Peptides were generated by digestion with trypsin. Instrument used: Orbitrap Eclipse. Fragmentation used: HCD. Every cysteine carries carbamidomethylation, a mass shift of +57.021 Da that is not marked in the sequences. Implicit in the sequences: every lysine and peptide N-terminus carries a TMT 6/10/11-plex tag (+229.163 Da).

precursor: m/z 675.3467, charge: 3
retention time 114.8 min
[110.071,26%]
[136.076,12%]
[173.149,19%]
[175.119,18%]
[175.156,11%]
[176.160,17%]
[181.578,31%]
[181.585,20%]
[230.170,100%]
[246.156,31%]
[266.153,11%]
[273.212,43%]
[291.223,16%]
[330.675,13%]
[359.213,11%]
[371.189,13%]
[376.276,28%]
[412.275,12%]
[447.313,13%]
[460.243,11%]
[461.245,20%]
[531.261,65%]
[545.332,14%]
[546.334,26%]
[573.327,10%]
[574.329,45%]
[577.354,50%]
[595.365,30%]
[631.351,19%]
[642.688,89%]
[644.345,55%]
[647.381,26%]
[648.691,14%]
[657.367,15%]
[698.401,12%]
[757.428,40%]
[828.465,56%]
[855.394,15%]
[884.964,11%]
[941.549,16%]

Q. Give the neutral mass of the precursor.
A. 2023.018 Da, found by subtracting 1.00728 from the m/z and multiplying the difference by 3.

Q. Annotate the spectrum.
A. 175.119 is y1, 230.170 is intact tag, 246.156 is y2, 266.153 is y4^2, 330.675 is y5^2, 359.213 is b1, 531.261 is b3, 642.688 is p-H3PO4^3, 644.345 is b4, 698.401 is y12-H3PO4^2, 757.428 is b5, 828.465 is b6, 941.549 is b7

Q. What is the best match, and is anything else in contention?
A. EGDILALLET[+79.9663]EREAR [secure, 99%]

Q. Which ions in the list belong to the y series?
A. y1, y2, y4 and y5.

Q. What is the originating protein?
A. 40S ribosomal protein S28e, putative (PF3D7_1461300, Q8IKL9), residues 50 to 64.